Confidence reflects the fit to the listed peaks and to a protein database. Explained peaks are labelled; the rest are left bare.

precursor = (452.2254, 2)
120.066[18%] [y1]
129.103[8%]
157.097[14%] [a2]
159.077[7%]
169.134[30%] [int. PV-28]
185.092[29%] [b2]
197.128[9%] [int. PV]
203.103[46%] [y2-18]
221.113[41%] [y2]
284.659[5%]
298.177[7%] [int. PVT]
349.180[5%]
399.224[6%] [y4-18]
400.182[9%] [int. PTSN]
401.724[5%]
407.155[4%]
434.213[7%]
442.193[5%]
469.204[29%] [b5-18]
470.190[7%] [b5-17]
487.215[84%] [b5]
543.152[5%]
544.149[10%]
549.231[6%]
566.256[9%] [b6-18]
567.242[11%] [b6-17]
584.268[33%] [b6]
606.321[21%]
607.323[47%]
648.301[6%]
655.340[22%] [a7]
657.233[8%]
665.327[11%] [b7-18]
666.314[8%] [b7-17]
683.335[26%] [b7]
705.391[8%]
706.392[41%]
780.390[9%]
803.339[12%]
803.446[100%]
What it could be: {"SPTSNPVTT": "98%"}
Modifications: none
Chemical formula: C37H62N10O16
Error: +1.9 ppm
Bonds covered: 5 of 8
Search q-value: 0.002
Protein: Collagen alpha-3(VI) chain (COL6A3, P12111)
Residues: 2865-2873
Precursor neutral mass: 902.436 Da

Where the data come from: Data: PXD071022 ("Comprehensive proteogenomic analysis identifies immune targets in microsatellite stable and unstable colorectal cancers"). The origin of the sample is Homo sapiens. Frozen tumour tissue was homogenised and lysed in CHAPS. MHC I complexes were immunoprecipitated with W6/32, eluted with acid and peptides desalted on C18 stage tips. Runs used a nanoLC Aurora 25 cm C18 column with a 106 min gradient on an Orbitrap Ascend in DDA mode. Conditions of this sample: material: primary tumor tissue (large intestine); clinical group: mucinous adenocarcinoma; extract: HLA class I peptides (W6/32 immunoprecipitation). No protease was added before measurement. Instrument of acquisition: Orbitrap Ascend.